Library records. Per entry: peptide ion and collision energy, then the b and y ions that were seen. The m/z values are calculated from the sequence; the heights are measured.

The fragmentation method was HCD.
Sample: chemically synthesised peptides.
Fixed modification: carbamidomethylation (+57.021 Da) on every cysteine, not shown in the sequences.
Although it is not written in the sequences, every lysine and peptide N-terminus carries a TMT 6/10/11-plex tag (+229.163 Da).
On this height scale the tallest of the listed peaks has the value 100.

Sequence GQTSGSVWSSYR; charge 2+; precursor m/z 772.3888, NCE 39
175.119 89 y1
287.192 43 b1
338.182 21 y2
415.250 43 b2
425.214 19 y3
512.246 19 y4
516.298 23 b3
603.330 21 b4
660.351 24 b5
698.326 25 y5
747.383 97 b6
797.394 16 y6
846.452 100 b7
884.426 10 y7
941.448 17 y8
1028.480 36 y9
1032.531 32 b8
1119.563 16 b9
1129.527 29 y10
1206.595 12 b10
1257.586 19 y11

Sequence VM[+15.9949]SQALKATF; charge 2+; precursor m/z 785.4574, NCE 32
329.239 100 b1
616.875 60 b7^2
652.394 60 b8^2
691.365 20 b4
695.429 60 y4
702.918 40 b9^2
762.402 20 b5
808.513 40 y5
875.486 20 b6
879.550 60 y6
1007.609 40 y7
1094.641 40 y8

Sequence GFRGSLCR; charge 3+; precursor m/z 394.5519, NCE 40
175.119 100 y1
287.192 37 b1
295.684 8 b3^2
324.195 4 b4^2
335.150 22 y2
367.711 14 b5^2
374.698 3 y6^2
424.253 2 b6^2
434.260 16 b2
448.234 17 y3
535.266 9 y4
592.287 36 y5
647.383 5 b4

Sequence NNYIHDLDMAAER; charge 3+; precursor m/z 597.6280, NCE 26
175.119 17 y1
375.199 5 y3
436.235 58 b5^2
446.236 12 y4
458.256 29 b2
493.748 100 b6^2
529.240 63 y9^2
550.290 30 b7^2
577.276 34 y5
585.782 5 y10^2
607.804 52 b8^2
621.319 46 b3
673.324 9 b9^2
692.303 41 y6
708.843 8 b10^2
734.403 74 b4
744.361 7 b11^2
805.387 36 y7
808.882 8 b12^2
920.414 51 y8
1057.473 25 y9

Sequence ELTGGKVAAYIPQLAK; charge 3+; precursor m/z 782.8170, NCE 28
359.213 7 b1
376.276 38 y1
393.258 15 y5^2
447.313 16 y2
472.297 6 b2
522.826 10 b6^2
560.397 14 y3
572.361 10 b7^2
573.345 4 b3
607.879 19 b8^2
643.398 39 b9^2
687.387 3 b5
688.456 5 y4
724.929 86 b10^2
781.471 84 b11^2
785.508 100 y5
894.027 5 b13^2
898.592 9 y6
938.077 4 y14^2
950.569 9 b14^2
986.088 3 b15^2
994.619 6 y15^2
1061.656 7 y7
1132.693 5 y8
1203.730 5 y9
1285.788 4 b9
1448.851 4 b10
1561.935 8 b11

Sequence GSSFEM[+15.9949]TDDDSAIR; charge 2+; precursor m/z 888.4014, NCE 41
175.119 48 y1
287.192 13 b1
288.203 6 y2
359.240 8 y3
374.224 15 b2
446.272 100 y4
461.256 24 b3
561.299 52 y5
608.324 27 b4
676.326 37 y6
737.367 45 b5
791.353 26 y7
884.402 2 b6
892.401 8 y8

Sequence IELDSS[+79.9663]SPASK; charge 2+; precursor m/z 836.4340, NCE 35
343.254 28 b1
376.276 26 y1
463.308 9 y2
472.297 20 b2
585.381 7 b3
631.398 21 y4
700.408 27 b4
718.430 18 y5
787.440 100 b5

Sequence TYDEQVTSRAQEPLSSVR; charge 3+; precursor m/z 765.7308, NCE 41
175.119 100 y1
274.187 9 y2
331.218 29 b1
361.219 11 y3
448.251 13 y4
494.281 16 b2
571.817 8 y10^2
609.308 88 b3
655.333 10 b9^2
658.388 100 y6
738.351 51 b4
754.881 16 b11^2
779.421 21 y14^2
787.431 15 y7
819.402 47 b12^2
843.942 39 y15^2
866.409 71 b5
867.928 9 b13^2
901.456 7 y16^2
915.489 22 y8
924.470 11 b14^2
965.478 20 b6
967.987 7 b15^2
982.987 14 y17^2
986.527 33 y9
1011.503 11 b16^2
1061.037 13 b17^2
1066.525 10 b7

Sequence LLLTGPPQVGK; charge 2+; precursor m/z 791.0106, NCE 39
343.254 89 b1
376.276 18 y1
379.242 4 y5^2
427.768 17 y6^2
433.297 56 y2
456.338 100 b2
532.366 27 y3
569.422 61 b3
660.424 6 y4
670.470 35 b4
727.492 40 b5
757.477 31 y5
824.544 4 b6
854.530 54 y6
911.551 42 y7
1012.599 31 y8
1049.656 7 b8
1125.683 15 y9
1148.724 6 b9
1205.745 2 b10
1238.767 9 y10

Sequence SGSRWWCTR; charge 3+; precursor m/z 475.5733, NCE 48
175.119 100 y1
276.167 28 y2
309.182 50 b4^2
317.202 30 b1
374.224 34 b2
402.222 7 b5^2
436.197 66 y3
461.256 34 b3
495.261 3 b6^2
554.759 3 y8^2
617.357 3 b4
622.277 50 y4
808.356 23 y5

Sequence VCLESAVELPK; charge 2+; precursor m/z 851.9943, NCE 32
329.239 24 b1
376.276 10 y1
473.328 100 y2
489.269 15 b2
586.413 23 y3
602.353 11 b3
715.455 16 y4
731.396 23 b4
814.524 12 y5
818.428 14 b5
885.561 7 y6
889.465 21 b6
972.593 12 y7
988.534 19 b7
1101.635 7 y8
1117.576 37 b8
1214.719 4 y9
1230.660 29 b9
1374.750 9 y10

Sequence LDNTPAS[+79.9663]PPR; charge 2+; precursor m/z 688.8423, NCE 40
175.119 63 y1
272.172 13 y2
343.254 22 b1
369.224 100 y3
458.281 58 b2
572.324 31 b3
673.372 60 b4
770.425 3 b5
841.462 7 b6

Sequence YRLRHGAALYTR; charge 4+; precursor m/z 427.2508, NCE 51
175.119 100 y1
220.119 2 y3^2
275.171 26 b2^2
276.167 37 y2
319.198 4 b5^3
338.205 5 b6^3
361.884 2 b7^3
393.234 24 b1
409.764 6 b4^2
439.230 38 y3
478.293 5 b5^2
506.804 11 b6^2
542.322 11 b7^2
549.335 6 b2
552.314 11 y4
623.351 8 y5
662.419 18 b3
694.388 4 y6
751.410 5 y7